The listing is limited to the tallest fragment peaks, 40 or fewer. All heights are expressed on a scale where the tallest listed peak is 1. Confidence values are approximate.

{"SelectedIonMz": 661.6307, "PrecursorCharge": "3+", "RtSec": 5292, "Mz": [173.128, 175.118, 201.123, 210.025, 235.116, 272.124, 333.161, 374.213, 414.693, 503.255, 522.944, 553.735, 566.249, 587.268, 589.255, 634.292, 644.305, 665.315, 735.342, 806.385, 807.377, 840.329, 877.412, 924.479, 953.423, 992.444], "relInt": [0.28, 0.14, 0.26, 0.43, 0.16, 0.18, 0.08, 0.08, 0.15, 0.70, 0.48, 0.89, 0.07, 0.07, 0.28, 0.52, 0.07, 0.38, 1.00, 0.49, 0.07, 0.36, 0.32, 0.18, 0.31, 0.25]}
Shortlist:
* GYHAHVYYDAATMEQAR: 99%
Mods: none
Calculated monoisotopic mass: 1981.8741 Da
Intensity explained: 65%
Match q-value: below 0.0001
Observed mass: 1981.870 Da
Stretches of unproven order: G1-H5, Q15-A16
Annotation: 175.118 = y1 | 374.213 = y3 | 503.255 = y4 | 634.292 = y5 | 735.342 = y6 | 806.385 = y7 | 877.412 = y8 | 992.444 = y9 | 566.249 = b5 | 665.315 = b6 | 333.161 = b6++ | 414.693 = b7++ | 553.735 = b9++ | 589.255 = b10++

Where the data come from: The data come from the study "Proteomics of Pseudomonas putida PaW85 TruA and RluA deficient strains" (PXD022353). The biological source of the sample is Pseudomonas putida KT2440. Conditions of this sample: strain: PaW85 (KT2440 isogenic); material: whole cells; genotype: wild type; medium: M9 glucose + casamino acids; time: mid-log phase. The protein sample was treated with trypsin for digestion. The measurements were made on LTQ Orbitrap XL.